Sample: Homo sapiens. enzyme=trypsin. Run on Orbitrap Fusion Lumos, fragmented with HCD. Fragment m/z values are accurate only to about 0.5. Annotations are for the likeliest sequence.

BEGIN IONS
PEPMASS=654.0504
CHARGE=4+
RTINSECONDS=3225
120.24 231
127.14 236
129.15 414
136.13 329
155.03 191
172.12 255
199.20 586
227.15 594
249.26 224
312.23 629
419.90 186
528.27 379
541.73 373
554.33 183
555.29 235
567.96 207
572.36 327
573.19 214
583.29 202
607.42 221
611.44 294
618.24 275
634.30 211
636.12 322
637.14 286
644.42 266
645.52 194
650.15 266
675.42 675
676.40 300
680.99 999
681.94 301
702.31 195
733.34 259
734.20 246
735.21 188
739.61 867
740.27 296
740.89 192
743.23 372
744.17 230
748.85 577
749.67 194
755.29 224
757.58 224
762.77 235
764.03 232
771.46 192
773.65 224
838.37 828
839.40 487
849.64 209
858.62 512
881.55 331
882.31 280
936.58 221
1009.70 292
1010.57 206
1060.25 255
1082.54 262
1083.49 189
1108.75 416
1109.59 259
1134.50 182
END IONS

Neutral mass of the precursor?
That works out to 2612.172 Da: (m/z − 1.00728) × 4.

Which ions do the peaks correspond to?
{"immonium F": 120.24, "immonium Y": 136.13, "b2-NH3": 155.03, "b2": 172.12, "y2": 312.23, "y6^2+": 419.90, "y4": 528.27, "y8^2+": 541.73, "y5": 675.42, "y5 isotope": 676.40, "b12^2+": 680.99, "y18^3+": 739.61, "b7": 743.23, "b7 isotope": 744.17, "y12^2+": 748.85, "b14-H2O^2+": 757.58, "y6": 838.37, "y6 isotope": 839.40, "y16^2+": 1009.70, "y17^2+": 1060.25, "y8": 1082.54, "y8 isotope": 1083.49, "y18^2+": 1108.75}

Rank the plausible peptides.
#1 GNPEPTFSWTKDGNPFYFTDHR | 99%

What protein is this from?
Neural cell adhesion molecule L1-like protein (CHL1, O00533), residues 61 to 82.

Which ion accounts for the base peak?
The peak at m/z 680.99 belongs to b12^2+, i.e. the first 12 residues (GNPEPTFSWTKD), charge 2+.